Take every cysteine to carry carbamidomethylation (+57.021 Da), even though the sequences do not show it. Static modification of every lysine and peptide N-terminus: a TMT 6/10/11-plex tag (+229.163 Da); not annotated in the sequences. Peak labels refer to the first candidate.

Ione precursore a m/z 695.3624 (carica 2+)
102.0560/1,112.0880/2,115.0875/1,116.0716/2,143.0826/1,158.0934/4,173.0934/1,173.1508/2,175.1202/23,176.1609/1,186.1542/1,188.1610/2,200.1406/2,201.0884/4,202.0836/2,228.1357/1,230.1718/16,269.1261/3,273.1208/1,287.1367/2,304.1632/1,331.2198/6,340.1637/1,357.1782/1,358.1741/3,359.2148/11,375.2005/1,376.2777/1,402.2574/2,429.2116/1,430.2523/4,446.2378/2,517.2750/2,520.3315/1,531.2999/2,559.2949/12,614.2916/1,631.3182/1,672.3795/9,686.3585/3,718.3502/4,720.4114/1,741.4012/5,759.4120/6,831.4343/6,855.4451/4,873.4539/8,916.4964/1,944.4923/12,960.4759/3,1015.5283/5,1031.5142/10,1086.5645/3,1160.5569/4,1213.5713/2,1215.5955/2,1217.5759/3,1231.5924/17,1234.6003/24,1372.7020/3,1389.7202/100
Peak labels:
m/z 102.0560: immonium E
m/z 112.0880: immonium R-NH3
m/z 115.0875: int(AA-CO)
m/z 143.0826: int(AA)
m/z 158.0934: y1-NH3
m/z 173.0934: int(AE-CO)
m/z 175.1202: y1
m/z 201.0884: int(AE)
m/z 202.0836: int(SN)
m/z 230.1718: intact tag
m/z 273.1208: int(SNA)
m/z 287.1367: y2-NH3
m/z 304.1632: y2
m/z 331.2198: a1
m/z 358.1741: y3-NH3
m/z 359.2148: b1
m/z 375.2005: y3
m/z 402.2574: a2
m/z 429.2116: y4-NH3
m/z 430.2523: b2
m/z 446.2378: y4
m/z 517.2750: y5
m/z 531.2999: a3
m/z 559.2949: b3
m/z 614.2916: y6-NH3
m/z 631.3182: y6
m/z 672.3795: b4
m/z 686.3585: p-H2O++
m/z 718.3502: y7
m/z 741.4012: b5-H2O
m/z 759.4120: b5
m/z 831.4343: y8
m/z 855.4451: b6-H2O
m/z 873.4539: b6
m/z 916.4964: a7
m/z 944.4923: b7
m/z 960.4759: y9
m/z 1015.5283: b8
m/z 1031.5142: y10
m/z 1086.5645: b9
m/z 1389.7202: p
What it could be:
1. EAELSNAAAER, probability 99%
Elemental formula: C54[13C]4H97N16[15N]O22
Mass error: +0.3 ppm
Intensity explained: 79%
Bonds covered: 10 of 10
Observed mass: 1388.710 Da
Specificity: one end was not made by the enzyme
Order taken from the database: none

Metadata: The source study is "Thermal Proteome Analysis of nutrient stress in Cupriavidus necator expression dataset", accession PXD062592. The sample comes from Cupriavidus necator H16. Sample details: strain: H16; material: cells. Digestion protease: trypsin. Tandem mass spectra were obtained on Q Exactive. Fragments with a clear isotope pattern were recalculated as singly charged ions.